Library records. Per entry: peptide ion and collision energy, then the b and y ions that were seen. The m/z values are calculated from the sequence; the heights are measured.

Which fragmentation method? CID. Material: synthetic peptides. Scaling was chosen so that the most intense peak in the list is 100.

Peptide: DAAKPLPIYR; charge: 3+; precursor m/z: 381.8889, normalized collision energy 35
187.071 18 b2
258.108 2 b3
274.663 81 y4^2+
298.674 13 b6^2+
338.182 34 y2
347.200 34 b7^2+
403.742 4 b8^2+
443.779 7 y7^2+
451.266 21 y3
479.298 100 y8^2+
514.816 2 y9^2+
548.319 29 y4
596.340 31 b6
758.456 6 y6

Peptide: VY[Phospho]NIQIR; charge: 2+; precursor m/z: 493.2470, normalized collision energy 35
175.119 20 y1
288.203 51 y2
343.105 65 b2
416.262 86 y3
443.713 1 y6^2+
457.148 54 b3
529.346 31 y4
570.232 41 b4
643.389 100 y5
698.291 13 b5
811.375 15 b6
886.418 35 y6

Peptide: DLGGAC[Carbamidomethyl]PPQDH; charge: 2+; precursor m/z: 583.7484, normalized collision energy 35
229.118 6 b2
271.104 1 y2
286.140 3 b3
343.161 5 b4
377.153 4 y6^2+
412.671 1 y7^2+
414.198 26 b5
441.182 1 y8^2+
469.693 36 y9^2+
496.215 5 y4
526.235 3 y10^2+
574.229 42 b6
593.268 100 y5
671.282 2 b7
753.298 51 y6
824.336 8 y7
881.357 8 y8
896.393 1 b9
938.378 23 y9
1011.420 1 b10

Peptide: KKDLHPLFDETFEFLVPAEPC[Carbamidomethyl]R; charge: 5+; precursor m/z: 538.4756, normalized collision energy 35
175.119 2 y1
216.605 11 y3^2+
335.150 2 y2
360.214 4 b6^2+
365.171 49 y6^2+
372.224 2 b3
408.552 2 b10^3+
414.705 5 y7^2+
416.756 1 b7^2+
432.202 40 y3
442.235 7 b11^3+
471.247 9 y8^2+
485.308 31 b4
490.290 5 b8^2+
491.258 5 b12^3+
544.781 4 y9^2+
547.803 3 b9^2+
561.245 9 y4
583.294 9 b14^3+
609.303 14 y10^2+
612.325 11 b10^2+
620.989 35 b15^3+
632.282 4 y5
654.012 100 b16^3+
662.848 52 b11^2+
682.837 8 y11^2+
686.363 7 b17^3+
710.042 14 b18^3+
729.335 31 y6
733.361 5 y12^2+
735.354 1 y18^3+
736.383 26 b12^2+
753.056 23 b19^3+
800.904 15 b13^2+
828.403 2 y7
874.438 8 b14^2+
930.980 11 b15^2+
980.514 9 b16^2+

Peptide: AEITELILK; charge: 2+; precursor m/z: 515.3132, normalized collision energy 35
201.087 46 b2
260.197 10 y2
314.171 15 b3
373.281 9 y3
415.219 31 b4
479.795 3 y8^2+
486.365 9 y4
544.261 3 b5
615.408 16 y5
657.345 7 b6
716.455 74 y6
770.429 11 b7
829.539 100 y7
883.513 9 b8

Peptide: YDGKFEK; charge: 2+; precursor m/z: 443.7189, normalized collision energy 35
147.113 11 y1
232.611 24 b4^2+
276.155 4 y2
279.098 46 b2
304.674 24 y5^2+
336.119 2 b3
362.187 14 y6^2+
370.666 2 b6^2+
423.224 15 y3
464.214 2 b4
551.319 3 y4
608.340 100 y5
611.282 5 b5
723.367 33 y6
740.325 23 b6